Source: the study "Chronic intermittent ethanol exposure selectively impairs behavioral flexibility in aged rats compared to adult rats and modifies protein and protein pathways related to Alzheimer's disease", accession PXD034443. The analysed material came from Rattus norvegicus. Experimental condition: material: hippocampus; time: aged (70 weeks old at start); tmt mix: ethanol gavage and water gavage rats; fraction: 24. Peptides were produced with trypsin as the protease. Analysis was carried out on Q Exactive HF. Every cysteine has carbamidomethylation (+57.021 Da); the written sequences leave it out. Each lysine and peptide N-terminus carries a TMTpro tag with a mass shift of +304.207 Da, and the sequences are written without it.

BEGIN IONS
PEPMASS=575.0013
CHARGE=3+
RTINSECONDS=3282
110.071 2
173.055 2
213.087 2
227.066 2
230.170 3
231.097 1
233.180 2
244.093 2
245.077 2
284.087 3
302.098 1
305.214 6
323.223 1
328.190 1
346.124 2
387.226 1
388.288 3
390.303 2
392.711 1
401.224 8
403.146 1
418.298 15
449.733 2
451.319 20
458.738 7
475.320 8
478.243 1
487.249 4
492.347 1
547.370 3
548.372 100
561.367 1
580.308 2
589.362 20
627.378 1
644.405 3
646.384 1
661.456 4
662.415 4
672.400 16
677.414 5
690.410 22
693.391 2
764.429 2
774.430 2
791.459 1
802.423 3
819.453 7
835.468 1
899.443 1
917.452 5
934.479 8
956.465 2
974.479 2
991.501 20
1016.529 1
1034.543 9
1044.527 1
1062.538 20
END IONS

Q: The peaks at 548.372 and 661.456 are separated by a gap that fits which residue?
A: gap=113.084; residue=leucine or isoleucine (L/I); residue mass=113.084

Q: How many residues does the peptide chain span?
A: It contains 11 residues.

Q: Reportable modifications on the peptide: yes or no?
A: No modification to report.

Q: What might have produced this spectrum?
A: IGNTEDGALPK (confident)

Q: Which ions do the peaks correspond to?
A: y2 548.372 | b4 690.410 | y1 451.319 | b8 1062.538 | b3 589.362 | b7 991.501 | b4-H2O 672.400 | b1 418.298 | a8 1034.543 | b2 475.320 | b6 934.479 | b5 819.453 | whole tag 305.214 | b6-NH3 917.452 | a4 662.415 | y3 661.456 | EDG-H2O internal 284.087 | b5-NH3 802.423 | TE-H2O internal 213.087 | DG internal 173.055 | a1 390.303 | TED internal 346.124 | b7-NH3 974.479 | ED-H2O internal 227.066 | DGA internal 244.093 | ED internal 245.077 | EDG internal 302.098 | a3 561.367 | TE internal 231.097 | b8-H2O 1044.527 | TEDG internal 403.146 | a5 791.459

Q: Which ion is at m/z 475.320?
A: mz=475.320; ion=b2; description=the first 2 residues (IG), charge 1+

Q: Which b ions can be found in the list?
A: b1, b2, b3, b4, b5, b6, b7 and b8.